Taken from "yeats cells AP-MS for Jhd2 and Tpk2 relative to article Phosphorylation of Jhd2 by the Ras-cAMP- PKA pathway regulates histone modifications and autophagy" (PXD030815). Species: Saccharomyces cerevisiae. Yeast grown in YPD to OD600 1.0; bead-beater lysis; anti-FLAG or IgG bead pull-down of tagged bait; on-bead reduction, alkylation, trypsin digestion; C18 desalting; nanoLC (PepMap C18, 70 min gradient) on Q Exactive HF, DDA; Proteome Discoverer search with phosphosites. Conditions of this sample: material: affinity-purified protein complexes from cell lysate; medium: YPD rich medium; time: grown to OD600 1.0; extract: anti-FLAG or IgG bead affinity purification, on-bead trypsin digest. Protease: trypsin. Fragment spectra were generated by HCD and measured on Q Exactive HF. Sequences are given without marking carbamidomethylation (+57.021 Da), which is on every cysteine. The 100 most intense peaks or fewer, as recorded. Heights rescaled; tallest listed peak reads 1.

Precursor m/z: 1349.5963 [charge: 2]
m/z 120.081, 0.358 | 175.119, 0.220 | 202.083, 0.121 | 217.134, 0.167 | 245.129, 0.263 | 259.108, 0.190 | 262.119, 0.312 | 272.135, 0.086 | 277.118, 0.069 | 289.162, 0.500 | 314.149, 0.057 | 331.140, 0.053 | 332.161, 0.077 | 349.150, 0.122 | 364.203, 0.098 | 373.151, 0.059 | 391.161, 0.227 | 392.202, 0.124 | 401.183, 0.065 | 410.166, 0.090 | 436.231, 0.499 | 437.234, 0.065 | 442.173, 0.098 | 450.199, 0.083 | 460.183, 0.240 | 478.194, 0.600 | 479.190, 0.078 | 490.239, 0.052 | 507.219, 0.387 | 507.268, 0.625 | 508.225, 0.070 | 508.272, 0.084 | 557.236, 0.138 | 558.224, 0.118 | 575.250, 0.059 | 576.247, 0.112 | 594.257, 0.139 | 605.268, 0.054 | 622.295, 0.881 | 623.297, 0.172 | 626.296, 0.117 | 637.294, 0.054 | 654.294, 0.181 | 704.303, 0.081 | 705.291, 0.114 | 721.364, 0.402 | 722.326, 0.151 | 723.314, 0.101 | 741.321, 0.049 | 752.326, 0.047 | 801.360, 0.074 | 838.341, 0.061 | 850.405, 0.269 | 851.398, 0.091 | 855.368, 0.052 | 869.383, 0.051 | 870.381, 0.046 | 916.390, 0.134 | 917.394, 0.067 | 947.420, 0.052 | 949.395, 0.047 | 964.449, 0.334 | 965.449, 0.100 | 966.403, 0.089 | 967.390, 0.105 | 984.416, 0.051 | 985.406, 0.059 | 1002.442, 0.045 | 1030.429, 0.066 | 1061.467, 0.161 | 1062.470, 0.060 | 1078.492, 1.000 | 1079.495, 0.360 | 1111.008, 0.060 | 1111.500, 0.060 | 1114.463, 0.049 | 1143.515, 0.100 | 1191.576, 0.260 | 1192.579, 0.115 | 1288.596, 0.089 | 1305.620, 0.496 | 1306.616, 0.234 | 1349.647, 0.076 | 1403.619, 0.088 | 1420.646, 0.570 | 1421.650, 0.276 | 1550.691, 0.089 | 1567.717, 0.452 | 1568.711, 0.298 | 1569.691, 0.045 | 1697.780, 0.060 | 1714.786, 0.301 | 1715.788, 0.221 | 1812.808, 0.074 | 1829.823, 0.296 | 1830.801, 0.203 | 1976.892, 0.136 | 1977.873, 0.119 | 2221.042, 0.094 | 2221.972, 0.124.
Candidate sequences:
1) (+42.01)-SFNSPFFDFFDNINNEVDAFNR: very strong
Share of listed intensity explained: 81%
Cleavages seen: 20 of 21
Protein's organism: Saccharomyces cerevisiae
Order not shown by the fragments: S1-F2
Fragment ions: y9 1078.49, y5 622.30, y4 507.27, b4 478.19, y12 1420.65, y2 289.16, y3 436.23, y11 1305.62, y13 1567.72, y6 721.36, y9 iso1 1079.50, immonium F 120.08, y8 964.45, internal FN 262.12, y14 1714.79, y13 iso1 1568.71, y15 1829.82, y12 iso1 1421.65, y7 850.41, internal PF 245.13, y10 1191.58, b4-H2O 460.18, y11 iso1 1306.62, b3 391.16, y14 iso1 1715.79, y1 175.12, b2-H2O 259.11, internal PFFDF 654.29, y5 iso1 623.30, internal PF-CO 217.13, y9-NH3 1061.47, b5-H2O 557.24, y16 1976.89, internal FNS 349.15, internal NS 202.08, b5-NH3 558.22, y10 iso1 1192.58, b6-NH3 705.29, b8-NH3 967.39, y8 iso1 965.45, y11-NH3 1288.60, y13-NH3 1550.69, b8-H2O 966.40, y12-NH3 1403.62, y2-NH3 272.14, y4 iso1 508.27, a4 450.20, b6-H2O 704.30, internal SPF 332.16, internal PFFDFF 801.36, b2 277.12, y3 iso1 437.23, y18++ 1111.01, y9-NH3 iso1 1062.47, b3-H2O 373.15, b5 575.25, internal SPF-H2O 314.15, y5-NH3 605.27, internal FNS-H2O 331.14, y4-NH3 490.24, y8-NH3 947.42, b8 984.42, b7 869.38, b9-NH3 1114.46, b7 iso1 870.38